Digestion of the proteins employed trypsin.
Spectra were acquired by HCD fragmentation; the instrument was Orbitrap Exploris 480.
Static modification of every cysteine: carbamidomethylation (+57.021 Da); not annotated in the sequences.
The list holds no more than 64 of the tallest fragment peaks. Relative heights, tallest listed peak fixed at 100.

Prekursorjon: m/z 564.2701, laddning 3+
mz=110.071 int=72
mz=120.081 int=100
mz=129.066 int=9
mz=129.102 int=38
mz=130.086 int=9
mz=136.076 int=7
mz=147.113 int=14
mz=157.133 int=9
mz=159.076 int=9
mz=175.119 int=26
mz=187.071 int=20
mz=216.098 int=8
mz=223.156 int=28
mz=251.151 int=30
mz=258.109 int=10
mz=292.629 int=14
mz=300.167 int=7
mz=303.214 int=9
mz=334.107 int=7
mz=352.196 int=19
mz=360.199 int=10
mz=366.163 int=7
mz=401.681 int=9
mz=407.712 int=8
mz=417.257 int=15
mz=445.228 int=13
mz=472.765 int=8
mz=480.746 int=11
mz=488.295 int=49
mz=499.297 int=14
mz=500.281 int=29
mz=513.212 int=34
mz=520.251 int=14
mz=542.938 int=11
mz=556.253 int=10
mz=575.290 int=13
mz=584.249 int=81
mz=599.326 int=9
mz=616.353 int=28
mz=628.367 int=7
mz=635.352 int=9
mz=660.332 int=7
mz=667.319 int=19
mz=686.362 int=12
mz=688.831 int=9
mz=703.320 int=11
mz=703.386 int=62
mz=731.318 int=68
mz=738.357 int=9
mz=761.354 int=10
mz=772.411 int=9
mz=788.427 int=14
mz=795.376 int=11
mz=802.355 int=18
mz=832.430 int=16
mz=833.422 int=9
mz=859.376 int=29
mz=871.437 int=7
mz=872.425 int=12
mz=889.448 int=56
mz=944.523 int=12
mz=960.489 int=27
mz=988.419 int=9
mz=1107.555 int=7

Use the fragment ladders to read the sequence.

The uncharged mass of the precursor at m/z 564.2701 (3+) is 1689.788 Da.

Reading from the C-terminal end, the y series starts at water plus a proton (19.018):
y1 147.113: +128.095 = K
y2 303.214: +156.101 = R
y3 417.257: +114.043 = N
y4 488.295: +71.038 = A
y5 616.353: +128.058 = Q
y6 703.386: +87.033 = S
y7 832.430: +129.044 = E
y8 889.448: +57.018 = G
y9 960.489: +71.041 = A
y10 1107.555: +147.066 = F
Interval from the last y ion to the full peptide (MH+): 583.24 = a gap, left open

b ladder (N-terminus first), start = proton (1.007):
b2 251.151: +250.144 = a mass that would fit H + L/I
b4 513.212: +262.061 = a mass that would fit D + M(+15.99), or M + M
b5 584.249: +71.037 = A
b6 731.318: +147.069 = F
b7 802.355: +71.037 = A
b8 859.376: +57.021 = G
b9 988.419: +129.043 = E

Together the steps give [250.144 Da][262.061 Da]AFAGESQANRK, with each open stretch written as its mass.

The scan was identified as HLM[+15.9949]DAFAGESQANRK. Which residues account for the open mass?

250.144 Da is HL, whose residues add up to 250.143.
262.061 Da is M[+15.9949]D, whose residues add up to 262.062.
Calculated mass 1689.789 Da; observed 1689.788 Da.

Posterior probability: 99%
Ion assignments: 110.071 [imm(H)], 120.081 [imm(F)], 129.066 [AG internal], 129.102 [y1-H2O+], 130.086 [y1-NH3+], 147.113 [y1+], 159.076 [DA-CO internal], 187.071 [DA internal], 216.098 [SQ internal], 223.156 [a2+], 251.151 [b2+], 258.109 [AGE internal], 292.629 [b5++], 300.167 [y5-NH3++], 303.214 [y2+], 334.107 [M[+15.9949]DA internal], 352.196 [y6++], 366.163 [b6++], 401.681 [b7++], 407.712 [y7-H2O++], 417.257 [y3+], 445.228 [y8++], 480.746 [y9++], 488.295 [y4+], 513.212 [b4+], 520.251 [b5-CH4SO+], 542.938 [precursor-CH4SO+++], 556.253 [a5+], 584.249 [b5+], 599.326 [y5-NH3+], 616.353 [y5+], 667.319 [b6-CH4SO+], 686.362 [y6-NH3+], 703.320 [a6+], 703.386 [y6+], 731.318 [b6+], 738.357 [b7-CH4SO+], 795.376 [b8-CH4SO+], 802.355 [b7+], 832.430 [y7+], 859.376 [b8+], 871.437 [y8-H2O+], 872.425 [y8-NH3+], 889.448 [y8+], 960.489 [y9+], 988.419 [b9+], 1107.555 [y10+]